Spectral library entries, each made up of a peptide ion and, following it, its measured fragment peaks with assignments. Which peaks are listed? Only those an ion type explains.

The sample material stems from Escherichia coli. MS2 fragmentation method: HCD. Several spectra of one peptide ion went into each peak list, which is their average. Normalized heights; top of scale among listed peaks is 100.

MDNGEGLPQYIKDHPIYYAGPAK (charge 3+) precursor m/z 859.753
930.9884, 100.0% = y16^2+
979.5268, 38.6% = y9
1016.0405, 23.6% = y18^2+
372.2255, 23.0% = y4
247.0754, 18.9% = b2
1116.5861, 15.9% = y10
769.3898, 14.4% = y7
315.2037, 14.2% = y3
1359.7083, 13.7% = y12
1231.6136, 13.1% = y11
443.2641, 13.0% = y5
606.3266, 10.3% = y6
818.4320, 9.8% = y14^2+
1109.0747, 9.3% = y20^2+
219.0804, 8.2% = a2
1472.7920, 6.9% = y13
301.1149, 6.7% = int. NGE
418.1396, 6.3% = b4
987.5294, 6.0% = y17^2+
361.1185, 6.0% = b3
1166.0978, 6.0% = y21^2+
244.0934, 5.5% = int. GEG
1080.5629, 5.5% = y19^2+
700.2638, 5.5% = b7-17
1223.6125, 5.3% = y22^2+
921.9823, 5.2% = y16-18^2+
1635.8540, 5.2% = y14
287.0994, 5.0% = int. DNG
230.0777, 4.9% = int. DN
490.2674, 4.7% = y9^2+
680.3583, 4.7% = y12^2+
854.0863, 4.6% = precursor-17^3+
587.1779, 4.6% = b6-17
736.8994, 4.0% = y13^2+
530.1570, 3.7% = b5-17
699.2781, 3.6% = b7-18
547.1831, 3.1% = b5
Certainty: very strong

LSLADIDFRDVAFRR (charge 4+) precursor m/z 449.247
173.1288, 100.0% = a2
201.1236, 49.4% = b2
356.2074, 47.1% = y8^3+
324.7005, 41.3% = y5^2+
740.8841, 40.1% = y12^2+
175.1192, 39.4% = y1
432.2444, 22.6% = y10^3+
533.8006, 22.6% = y8^2+
494.2624, 22.4% = y12^3+
732.3748, 21.0% = b13^2+
531.9549, 16.9% = y13^3+
525.2897, 16.0% = y8-17^2+
356.5355, 16.0% = y8^3+ isotope
705.3664, 15.9% = y11^2+
647.8526, 15.3% = y10^2+
696.8561, 15.1% = y11-17^2+
639.3451, 12.9% = y10-17^2+
560.9684, 11.4% = y14^3+
731.8823, 11.2% = y12-18^2+
183.1133, 11.2% = b2-18
470.5814, 9.5% = y11^3+
582.7933, 8.4% = y9-17^2+
Certainty: very strong